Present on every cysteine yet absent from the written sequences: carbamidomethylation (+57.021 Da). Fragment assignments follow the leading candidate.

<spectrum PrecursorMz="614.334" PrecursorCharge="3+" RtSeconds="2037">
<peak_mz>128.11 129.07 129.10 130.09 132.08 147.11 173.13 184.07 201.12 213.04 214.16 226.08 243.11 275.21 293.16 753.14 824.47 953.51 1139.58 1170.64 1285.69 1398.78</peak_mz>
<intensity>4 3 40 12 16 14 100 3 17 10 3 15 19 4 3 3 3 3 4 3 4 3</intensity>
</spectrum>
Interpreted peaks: 147.11 y(1), 275.21 y(2), 1170.64 y(10), 1285.69 y(11), 1398.78 y(12), 201.12 b(2), 129.10 y(1)-H2O, 130.09 y(1)-NH3, 173.13 a(2), 243.11 int NQ
Matches:
1. SLNQIDAENNRPTLKK | fairly confident, 90%
Molecular formula: C77H133N25O27; Share of listed intensity explained: 76%; Bond coverage: 6 of 15; Residues the ladder does not order: S1-L2, N3-Q4, A7-L14

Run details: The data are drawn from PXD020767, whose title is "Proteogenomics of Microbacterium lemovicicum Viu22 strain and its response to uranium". The sample material stems from Microbacterium sp. LEw-1055. Sample conditions: strain: Viu22. Protein digestion was performed with trypsin. Data were collected on Q Exactive HF.